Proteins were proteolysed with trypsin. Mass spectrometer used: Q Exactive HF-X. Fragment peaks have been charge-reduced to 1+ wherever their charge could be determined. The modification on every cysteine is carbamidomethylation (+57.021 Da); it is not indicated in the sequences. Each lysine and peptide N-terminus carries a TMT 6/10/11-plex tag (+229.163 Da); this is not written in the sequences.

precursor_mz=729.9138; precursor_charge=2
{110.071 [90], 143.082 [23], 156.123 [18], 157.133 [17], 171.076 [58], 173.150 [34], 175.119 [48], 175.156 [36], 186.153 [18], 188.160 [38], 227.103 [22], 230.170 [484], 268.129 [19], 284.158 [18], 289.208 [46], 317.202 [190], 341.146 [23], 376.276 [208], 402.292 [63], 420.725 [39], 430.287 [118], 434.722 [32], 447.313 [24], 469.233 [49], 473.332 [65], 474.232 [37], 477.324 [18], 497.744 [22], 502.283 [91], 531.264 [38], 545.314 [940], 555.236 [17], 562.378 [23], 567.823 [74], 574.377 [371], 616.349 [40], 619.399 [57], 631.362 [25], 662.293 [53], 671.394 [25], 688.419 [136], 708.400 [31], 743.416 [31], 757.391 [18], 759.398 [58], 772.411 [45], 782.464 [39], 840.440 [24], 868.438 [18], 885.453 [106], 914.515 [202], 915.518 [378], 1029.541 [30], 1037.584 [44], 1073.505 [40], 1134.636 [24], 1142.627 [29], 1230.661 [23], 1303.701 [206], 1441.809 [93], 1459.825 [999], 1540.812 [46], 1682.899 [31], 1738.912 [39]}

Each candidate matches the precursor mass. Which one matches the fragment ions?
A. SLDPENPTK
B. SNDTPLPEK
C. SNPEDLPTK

A.

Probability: 99%
Identified fragments: 545.314 b3 | 230.170 whole tag | 574.377 y3 | 376.276 y1 | 914.515 y6 | 317.202 b1 | 688.419 y4 | 430.287 b2 | 885.453 b6 | 402.292 a2 | 289.208 a1 | 1029.541 y7 | 1142.627 y8 | 671.394 y4-NH3 | 341.146 int. PEN | 477.324 y2